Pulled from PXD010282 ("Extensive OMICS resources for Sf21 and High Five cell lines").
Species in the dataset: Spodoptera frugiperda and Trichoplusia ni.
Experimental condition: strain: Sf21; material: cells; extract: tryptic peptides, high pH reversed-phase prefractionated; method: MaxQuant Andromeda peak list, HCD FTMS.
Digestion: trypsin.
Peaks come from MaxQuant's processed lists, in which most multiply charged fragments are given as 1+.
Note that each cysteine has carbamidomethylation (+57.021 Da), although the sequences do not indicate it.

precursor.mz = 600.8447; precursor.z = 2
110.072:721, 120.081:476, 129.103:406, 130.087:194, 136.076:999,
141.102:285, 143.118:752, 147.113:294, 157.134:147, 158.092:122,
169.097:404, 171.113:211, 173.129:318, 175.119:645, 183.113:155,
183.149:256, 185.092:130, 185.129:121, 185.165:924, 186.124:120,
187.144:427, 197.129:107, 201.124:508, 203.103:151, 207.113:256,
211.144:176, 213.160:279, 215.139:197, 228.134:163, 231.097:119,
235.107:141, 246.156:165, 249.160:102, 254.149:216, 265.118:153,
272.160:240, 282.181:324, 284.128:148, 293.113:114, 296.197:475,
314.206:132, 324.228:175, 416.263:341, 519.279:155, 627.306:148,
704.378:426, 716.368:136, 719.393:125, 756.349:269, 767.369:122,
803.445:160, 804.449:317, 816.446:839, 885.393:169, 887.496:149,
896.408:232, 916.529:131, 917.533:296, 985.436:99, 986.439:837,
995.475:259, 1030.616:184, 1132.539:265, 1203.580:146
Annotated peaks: y1 at 147.113; y5 at 519.279; y7 at 719.393; y8 at 816.446; b2 at 201.124; b3 at 314.206; y1-18 at 129.103; y1-17 at 130.087; b2-18 at 183.113; b3-18 at 296.197; a2 at 173.129
Peptide call: ISLAPSIAETAK
Estimated probability: 0.99
Elemental formula: C53H93N13O18 | Theoretical neutral mass: 1199.6762 Da | Backbone bonds with an ion: 6 of 11 | Measured neutral mass: 1199.675 Da | Residues whose order the peaks leave open: I1-S2, S6-I7, A8-A11